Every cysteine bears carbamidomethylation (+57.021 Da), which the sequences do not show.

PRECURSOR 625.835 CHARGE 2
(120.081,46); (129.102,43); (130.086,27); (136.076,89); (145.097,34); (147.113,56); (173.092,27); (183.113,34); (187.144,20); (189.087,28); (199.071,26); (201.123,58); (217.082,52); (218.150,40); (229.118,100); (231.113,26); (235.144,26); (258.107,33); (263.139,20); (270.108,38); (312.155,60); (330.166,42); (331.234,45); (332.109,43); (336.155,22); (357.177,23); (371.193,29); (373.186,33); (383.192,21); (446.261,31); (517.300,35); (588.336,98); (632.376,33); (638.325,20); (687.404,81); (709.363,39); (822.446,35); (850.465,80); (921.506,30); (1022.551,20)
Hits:
1. LDTAYVAADLAK, almost certain, 99%
Matched intensity: 78%
Marked peaks: 147.113 (y1); 218.150 (y2); 331.234 (y3); 446.261 (y4); 517.300 (y5); 588.336 (y6); 687.404 (y7); 850.465 (y8); 921.506 (y9); 1022.551 (y10); 229.118 (b2); 330.166 (b3); 129.102 (y1-H2O); 130.086 (y1-NH3); 312.155 (b3-H2O); 383.192 (b4-H2O); 201.123 (a2); 145.097 (internal-TA-CO); 173.092 (internal-TA); 189.087 (internal-DT-CO); 199.071 (internal-DT-H2O); 217.082 (internal-DT); 235.144 (internal-YV-CO); 258.107 (internal-AAD); 263.139 (internal-YV); 336.155 (internal-TAY); 357.177 (internal-VAAD); 371.193 (internal-AADL); 136.076 (imm(Y))

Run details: Organisms in this study: Spodoptera frugiperda and Trichoplusia ni. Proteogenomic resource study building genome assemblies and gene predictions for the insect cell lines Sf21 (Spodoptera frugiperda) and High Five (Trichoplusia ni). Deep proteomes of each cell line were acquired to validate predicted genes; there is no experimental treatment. enzyme=trypsin. The software merged each recognised isotope cluster into one peak at charge 1.